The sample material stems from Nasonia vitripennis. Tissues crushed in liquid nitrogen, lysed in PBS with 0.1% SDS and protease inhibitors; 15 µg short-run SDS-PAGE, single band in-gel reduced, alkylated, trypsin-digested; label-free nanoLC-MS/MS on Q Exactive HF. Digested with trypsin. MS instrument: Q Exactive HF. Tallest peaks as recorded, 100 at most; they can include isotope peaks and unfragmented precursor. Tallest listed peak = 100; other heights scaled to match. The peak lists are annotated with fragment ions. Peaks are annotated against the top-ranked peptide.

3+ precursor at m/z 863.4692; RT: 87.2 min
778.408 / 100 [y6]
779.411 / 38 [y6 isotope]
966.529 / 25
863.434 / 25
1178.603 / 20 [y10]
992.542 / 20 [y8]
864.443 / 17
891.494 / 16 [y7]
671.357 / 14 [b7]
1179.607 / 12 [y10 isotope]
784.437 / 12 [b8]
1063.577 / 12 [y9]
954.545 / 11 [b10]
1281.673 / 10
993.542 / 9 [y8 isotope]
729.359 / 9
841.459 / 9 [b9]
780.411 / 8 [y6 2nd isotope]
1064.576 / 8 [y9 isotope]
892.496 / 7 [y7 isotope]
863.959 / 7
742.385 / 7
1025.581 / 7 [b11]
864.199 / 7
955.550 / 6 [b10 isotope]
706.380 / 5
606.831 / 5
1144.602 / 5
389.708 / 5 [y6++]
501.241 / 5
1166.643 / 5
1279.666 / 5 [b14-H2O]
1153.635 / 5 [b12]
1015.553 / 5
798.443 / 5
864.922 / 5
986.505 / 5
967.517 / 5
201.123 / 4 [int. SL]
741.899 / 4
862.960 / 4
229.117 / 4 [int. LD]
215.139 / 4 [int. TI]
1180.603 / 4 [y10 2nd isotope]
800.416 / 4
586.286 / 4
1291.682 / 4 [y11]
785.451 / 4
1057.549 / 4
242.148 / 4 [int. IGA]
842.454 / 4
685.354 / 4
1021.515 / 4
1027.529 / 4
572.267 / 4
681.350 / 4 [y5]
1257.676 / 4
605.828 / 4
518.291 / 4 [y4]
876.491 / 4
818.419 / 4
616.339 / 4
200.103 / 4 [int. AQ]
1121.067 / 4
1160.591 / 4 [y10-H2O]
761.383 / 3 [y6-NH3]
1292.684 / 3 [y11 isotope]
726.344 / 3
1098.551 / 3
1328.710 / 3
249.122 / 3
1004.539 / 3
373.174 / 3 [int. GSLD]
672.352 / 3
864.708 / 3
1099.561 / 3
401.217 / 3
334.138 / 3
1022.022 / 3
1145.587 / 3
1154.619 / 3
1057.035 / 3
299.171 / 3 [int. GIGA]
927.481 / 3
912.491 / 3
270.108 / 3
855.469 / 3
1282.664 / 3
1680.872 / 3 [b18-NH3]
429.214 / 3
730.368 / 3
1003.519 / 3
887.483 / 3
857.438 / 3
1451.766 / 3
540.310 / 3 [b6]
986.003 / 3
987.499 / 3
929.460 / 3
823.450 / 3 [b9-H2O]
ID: IGIGAQMIGIAQGSLDATIPYTLER
Match confidence: 90%
Also possible: -
Precursor error: +6.9 ppm
Observed mass: 2587.386 Da
Stretches of unproven order: I1-Q6, G13-S14, T22-R25
Likely interfering peptide: EFGIDSIPAIVYFEK (2+, m/z 864.45): b3 = 334.138 | y4 = 586.286 | y5 = 685.354 | y6 = 798.443 | y8 = 966.529 | y10 = 1166.643 | y11 = 1281.673